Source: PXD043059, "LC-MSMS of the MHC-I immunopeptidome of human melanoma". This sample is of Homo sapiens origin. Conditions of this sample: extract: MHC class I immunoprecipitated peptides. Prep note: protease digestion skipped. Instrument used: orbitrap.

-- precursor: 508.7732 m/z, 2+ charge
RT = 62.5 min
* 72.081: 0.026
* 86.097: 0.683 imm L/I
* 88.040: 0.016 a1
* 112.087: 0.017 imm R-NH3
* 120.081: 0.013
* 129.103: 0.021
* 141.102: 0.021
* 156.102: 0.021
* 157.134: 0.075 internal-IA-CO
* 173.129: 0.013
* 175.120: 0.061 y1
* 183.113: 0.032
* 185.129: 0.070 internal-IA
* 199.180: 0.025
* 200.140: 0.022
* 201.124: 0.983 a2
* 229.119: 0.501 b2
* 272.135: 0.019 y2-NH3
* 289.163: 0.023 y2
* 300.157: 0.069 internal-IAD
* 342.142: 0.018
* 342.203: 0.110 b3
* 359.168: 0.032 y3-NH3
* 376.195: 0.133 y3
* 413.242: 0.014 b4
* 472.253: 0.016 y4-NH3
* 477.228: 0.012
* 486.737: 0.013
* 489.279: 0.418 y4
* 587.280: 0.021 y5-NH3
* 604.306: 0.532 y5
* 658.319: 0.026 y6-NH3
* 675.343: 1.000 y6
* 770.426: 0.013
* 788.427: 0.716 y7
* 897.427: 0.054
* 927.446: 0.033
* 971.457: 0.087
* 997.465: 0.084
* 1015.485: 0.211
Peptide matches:
1. DIIADISNR (confidence 0.99)
Mods: none
Calculated monoisotopic mass: 1015.5298 Da
Precursor error: +2.0 ppm
Bonds covered: 7 of 8
Taxon: Homo sapiens
Observed mass: 1015.532 Da